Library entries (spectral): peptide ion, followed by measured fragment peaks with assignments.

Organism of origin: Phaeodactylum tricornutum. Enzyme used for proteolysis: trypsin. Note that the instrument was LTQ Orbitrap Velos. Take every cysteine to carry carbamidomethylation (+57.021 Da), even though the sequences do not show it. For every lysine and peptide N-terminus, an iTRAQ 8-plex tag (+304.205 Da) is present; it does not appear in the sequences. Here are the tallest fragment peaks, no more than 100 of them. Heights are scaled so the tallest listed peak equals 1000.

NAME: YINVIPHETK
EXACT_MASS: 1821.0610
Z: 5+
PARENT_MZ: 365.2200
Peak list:
100.050  40
102.055  90 E immonium
130.065  58
136.076  371 Y immonium
139.087  39
141.100  90
143.101  64
145.108  86
147.109  44
149.116  76
152.607  106
153.108  1000
157.097  89
158.081  90
159.092  246
159.103  98
160.088  104
161.111  105
162.094  88
163.099  107
163.110  69
168.068  78
169.097  66
170.059  39
175.119  59
184.134  86
186.124  164
188.110  41
201.183  191
203.183  109
205.190  62
214.119  72
215.158  57
219.194  146
221.193  117
223.201  95
226.161  39 y1^2
228.134  61
235.120  88
249.159  67
264.692  40
265.155  40
265.193  41
269.848  38
272.174  173
282.706  39
300.172  66
305.210  345 tag ion
314.179  79
322.235  105
332.159  75
346.213  217
346.713  334
348.217  242
355.725  38
356.217  62
356.685  108
358.856  47
359.182  44
360.708  47
361.214  66
367.732  48
369.256  228
401.211  46
403.768  48
404.271  51
409.231  43
409.736  186 y4^2
412.772  62
414.727  49
418.294  96
440.280  46 a1
442.308  67
445.242  45
449.255  62 y5-18^2
451.315  732 y1
457.765  69
458.262  637 y5^2
463.298  59
467.271  88
468.272  291 b1
477.294  266
477.796  271
514.805  119 y6^2
519.785  38
533.835  82
534.331  97
545.348  83
564.395  117
566.320  39
569.324  46
576.858  45
605.305  189
611.307  46
620.352  38
621.350  54 y8^2
629.395  90
676.341  187
681.408  102 y3
915.519  51 y5
Certainty: confident

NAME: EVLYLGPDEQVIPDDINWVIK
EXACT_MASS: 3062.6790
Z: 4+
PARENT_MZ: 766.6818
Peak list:
102.054  57 E immonium
130.065  76
136.076  281 Y immonium
159.092  463 W immonium
185.164  46
201.183  81
203.184  41
213.087  66 internal PD
219.194  174
221.194  79
223.200  41
228.133  51 internal QV
229.118  41 internal DI
270.108  59 internal GPD
300.156  71
301.131  48 internal NW
305.209  105
328.113  197 internal PDD
342.129  88 internal PDE
376.185  66
376.248  375
399.149  82 internal GPDE
404.274  51
405.240  42
413.203  92
416.184  44
434.252  100 b1
441.197  142 internal IPDD
450.313  61
451.316  989 y1
470.187  120 internal PDEQ
489.231  40
490.287  54
512.235  46
527.208  162
533.322  173 b2
538.212  40
538.350  53
544.339  53
544.769  203
551.360  70
552.363  522
555.240  203 internal PDDIN
563.390  49
564.400  1000 y2
569.260  56
588.268  46
601.311  155
626.280  49
640.298  89
646.405  368 b3
651.432  185
651.853  41
660.850  94
663.469  331 y3
674.847  82
675.353  87
682.341  79 internal PDEQVI
693.890  45
702.394  273 y9^2
713.281  85
722.466  127
724.876  80
730.416  87
739.359  68
741.317  118 internal PDDINW
744.413  46
750.313  191
758.938  114 y10^2
759.437  163 y10^2 iso1
771.378  44
774.413  156
774.915  180
809.469  490 b4
837.499  255
840.381  60
849.554  106 y4
859.428  63
904.516  78
904.842  142
922.554  526 b5
924.569  51
931.462  76
949.836  49
950.577  143
963.586  104 y5
964.601  67
979.576  376 b6
1088.528  226
1097.635  75
1191.647  52 b8
1201.609  189
1236.616  43
1320.707  74 b9
1348.684  96
1403.783  134 y9
1448.763  58 b10
1547.842  41
1660.906  67 b12
1661.908  96 b12 iso1
Certainty: confident

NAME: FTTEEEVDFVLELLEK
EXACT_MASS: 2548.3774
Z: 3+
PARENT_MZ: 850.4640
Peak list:
101.071  32
102.055  107 E immonium
110.071  41
136.076  77
139.087  29
141.094  59
143.100  59
147.109  60
149.116  27
155.082  24
159.092  22
159.103  23
161.111  26
175.118  35
183.150  23
185.164  42 internal VL-28
199.182  32
201.184  150
203.184  86
213.160  57 internal VL
215.103  72 internal VD
215.138  80 internal LE-28
219.148  44
219.194  259
221.194  117
223.201  73
229.117  31 internal EV
233.131  21
235.108  59 internal DF-28
243.109  31
243.134  238 internal LE
244.092  25
257.092  21
259.093  116 internal EE
263.102  47 internal DF
270.108  25
305.210  147 tag ion
334.183  26
342.203  40 internal VLE
344.139  48
356.218  76 internal LEL
362.171  109 internal VDF
388.280  28
395.235  23
404.280  27
418.293  39
450.315  43
451.316  628 y1
452.279  172 b1
456.734  76
461.293  21
473.192  46
475.258  25
512.239  26
521.254  295
522.353  31
538.345  31
541.273  24
553.323  76 b2
562.346  140 y2-18
564.398  24
570.788  272
579.354  55
580.358  680 y2
619.285  43
619.411  21
628.301  397
654.368  63 b3
692.433  32
692.852  27
693.441  585 y3
701.835  229
742.372  30
751.372  172
783.417  152 b4
784.408  36
804.316  38
806.525  318 y4
818.407  23
912.460  213 b5
917.557  46 y5-18
935.570  256 y5
951.409  41
1023.496  28 b6-18
1040.514  23
1041.500  498 b6
1048.653  251 y6
1122.547  23 b7-18
1123.577  39
1140.572  208 b7
1147.716  36 y7
1237.606  38
1254.617  40
1255.597  1000 b8
1374.677  44
1401.709  26
1402.664  440 b9
1456.868  26
1500.755  35
1501.737  191 b10
Certainty: confident

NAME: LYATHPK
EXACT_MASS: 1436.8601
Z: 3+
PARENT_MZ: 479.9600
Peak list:
110.071  473 H immonium
136.076  26 Y immonium
141.093  15
143.100  13
145.109  17
147.109  17
149.117  16
154.047  11
157.097  34
158.055  13
158.081  62
159.104  30
160.088  34
161.111  48
162.094  47
163.098  50
175.119  22
201.184  15
203.184  10
211.119  14
219.194  45
221.195  17
223.201  14
274.688  366 y2^2
305.209  51 tag ion
322.239  11
323.219  28
326.702  18
327.714  13
328.709  25
334.209  21
343.217  122 y3^2
363.225  11
377.221  19
378.227  33
392.221  27
392.708  15
393.740  22 y4^2
416.226  125
418.293  71 b1
422.754  30
431.757  193
436.749  141 b5-18^2
444.959  50
445.754  370 b5^2
448.268  287
451.314  116 y1
462.214  36
471.763  28
473.958  109 precursor-18^3
474.611  46
503.288  32
507.953  20
510.793  21 y6^2
517.360  17
530.361  11 y2-18
547.367  61
548.368  1000 y2
567.331  93
581.357  54 b2
610.343  33
613.293  17
614.377  16
636.878  14
637.879  19
638.380  23
639.380  30
645.376  31
646.380  70
646.868  13
652.395  102 b3
655.328  14
656.408  61
685.426  22 y3
689.439  10
693.370  11
709.414  30
735.431  147 b4-18
752.444  16
753.442  390 b4
761.417  47
784.417  17
862.504  19 a5
872.492  18 b5-18
890.502  97 b5
Certainty: confident